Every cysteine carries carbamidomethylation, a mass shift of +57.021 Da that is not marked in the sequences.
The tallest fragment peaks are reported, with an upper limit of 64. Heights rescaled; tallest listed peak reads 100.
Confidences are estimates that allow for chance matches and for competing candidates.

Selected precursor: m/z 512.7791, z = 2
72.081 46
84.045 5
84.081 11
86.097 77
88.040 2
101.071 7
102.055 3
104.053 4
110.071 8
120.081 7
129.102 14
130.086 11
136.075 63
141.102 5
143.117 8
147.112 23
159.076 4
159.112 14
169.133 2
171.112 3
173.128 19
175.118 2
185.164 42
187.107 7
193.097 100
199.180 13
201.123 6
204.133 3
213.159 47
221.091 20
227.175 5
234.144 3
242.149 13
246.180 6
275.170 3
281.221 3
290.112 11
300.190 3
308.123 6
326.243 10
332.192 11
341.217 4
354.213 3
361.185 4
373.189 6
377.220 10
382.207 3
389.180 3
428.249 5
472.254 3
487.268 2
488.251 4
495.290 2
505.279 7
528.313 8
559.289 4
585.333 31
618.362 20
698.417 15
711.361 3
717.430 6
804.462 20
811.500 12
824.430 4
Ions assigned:
72.081 → imm V
84.045 → imm Q-NH3
84.081 → imm K-NH3
86.097 → imm L/I
101.071 → imm Q
104.053 → imm M
129.102 → y1-H2O
130.086 → y1-NH3
136.075 → imm Y
147.112 → y1
159.112 → internal SV-CO
187.107 → internal SV
193.097 → a2
221.091 → b2
242.149 → internal LQ
246.180 → y2
290.112 → b3-H2O
300.190 → internal SVL
308.123 → b3
341.217 → internal VLQ
373.189 → internal LQM
377.220 → y3
389.180 → b4-H2O
428.249 → internal SVLQ
472.254 → internal VLQM
487.268 → y4-H2O
488.251 → y4-NH3
505.279 → y4
618.362 → y5
717.430 → y6
804.462 → y7
Top hit: GYSVLQMVK
Confidence: 0.99
Close rivals: none in contention
Modifications: none
Formula: C46H77N11O13S
Calculated mass: 1023.5423 Da
Precursor mass error: +1.3 ppm
Bonds covered: 7 of 8
Protein match: UDP-glucose 4-epimerase (GALE, A0A671YU19)
Residues: 274-282
Looks chimeric with: VLLIGPVGAGK [z=2] - y2 204.133, b2 213.159, y3 275.170, b3 326.243, y4 332.192, y6 528.313, y7 585.333, y8 698.417, y9 811.500

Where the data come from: The sample originates from Sparus aurata. Experimental condition: material: skin mucus; treatment: hypoxia. The enzyme used for digestion was trypsin. The mass spectrometer was Q Exactive.